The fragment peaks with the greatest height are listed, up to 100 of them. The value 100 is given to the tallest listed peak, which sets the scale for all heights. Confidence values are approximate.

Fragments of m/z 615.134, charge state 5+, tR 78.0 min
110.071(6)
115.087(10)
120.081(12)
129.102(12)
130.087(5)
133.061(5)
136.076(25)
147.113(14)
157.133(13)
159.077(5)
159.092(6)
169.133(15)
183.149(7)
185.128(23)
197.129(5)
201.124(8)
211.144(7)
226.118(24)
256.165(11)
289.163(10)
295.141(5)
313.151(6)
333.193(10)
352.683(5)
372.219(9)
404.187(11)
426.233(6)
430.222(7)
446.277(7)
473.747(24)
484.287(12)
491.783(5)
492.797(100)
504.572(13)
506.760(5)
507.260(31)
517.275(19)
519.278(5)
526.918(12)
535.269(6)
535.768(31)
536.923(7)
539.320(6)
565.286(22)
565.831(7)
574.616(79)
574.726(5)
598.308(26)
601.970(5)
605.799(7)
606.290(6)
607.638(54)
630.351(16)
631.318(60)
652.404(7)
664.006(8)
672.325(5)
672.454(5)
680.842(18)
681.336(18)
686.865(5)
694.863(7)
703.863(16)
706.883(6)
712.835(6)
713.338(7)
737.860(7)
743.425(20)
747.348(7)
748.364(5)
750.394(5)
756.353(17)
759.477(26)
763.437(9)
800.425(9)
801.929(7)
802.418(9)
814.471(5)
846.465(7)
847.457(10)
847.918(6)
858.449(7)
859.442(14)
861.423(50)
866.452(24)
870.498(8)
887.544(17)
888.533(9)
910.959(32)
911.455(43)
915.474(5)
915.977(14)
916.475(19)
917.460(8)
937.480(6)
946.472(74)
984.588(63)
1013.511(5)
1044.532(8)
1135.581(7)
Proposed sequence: RPQHQGIEPDEHSPLVAPVPQSLLLWK
Match probability: 99%
Modifications: none
Chemical formula: C140H219N39O39
Theoretical neutral mass: 3070.6352 Da
Explained intensity: 53%
Bond coverage: 15 of 26
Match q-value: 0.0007
Source protein: Major facilitator superfamily domain-containing protein 12 (Mfsd12, A6K886)
Residues: 239-265
Protein's organism: Rattus norvegicus
Observed mass: 3070.634 Da
Peak assignments: 110.07 is imm. H | 129.10 is y1-H2O | 130.09 is y1-NH3 | 147.11 is y1 | 159.09 is imm. W | 169.13 is internal-PV-CO | 183.15 is internal-PL-CO | 197.13 is internal-PV | 201.12 is internal-SL | 211.14 is internal-PL | 226.12 is internal-PQ | 295.14 is internal-PQS-H2O | 313.15 is internal-PQS | 333.19 is y2 | 352.68 is b6 2+ | 426.23 is internal-PQSL | 446.28 is y3 | 473.75 is b8 2+ | 484.29 is y8-NH3 2+ | 492.80 is y8 2+ | 504.57 is b13 3+ | 519.28 is b4 | 536.92 is b14 3+ | 539.32 is internal-PQSLL | 574.62 is b15 3+ | 607.64 is b16 3+ | 631.32 is b17 3+ | 652.40 is internal-PQSLLL | 712.84 is b12 2+ | 713.34 is b12 2+ isotope | 747.35 is b13-H2O 2+ | 756.35 is b13 2+ | 759.48 is y6 | 800.43 is b7-NH3 | 861.42 is b15 2+ | 870.50 is y7-NH3 | 887.54 is y7 | 910.96 is b16 2+ | 911.46 is b16 2+ isotope | 937.48 is b17-H2O 2+ | 984.59 is y8 | 1044.53 is b19 2+

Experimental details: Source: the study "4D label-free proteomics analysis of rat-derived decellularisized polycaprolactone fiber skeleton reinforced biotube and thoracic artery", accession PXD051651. The sample is from Rattus norvegicus. Sample conditions: material: decellularized polycaprolactone fiber reinforced biotube. The proteins underwent trypsin digestion. Setup: Orbitrap Fusion, HCD.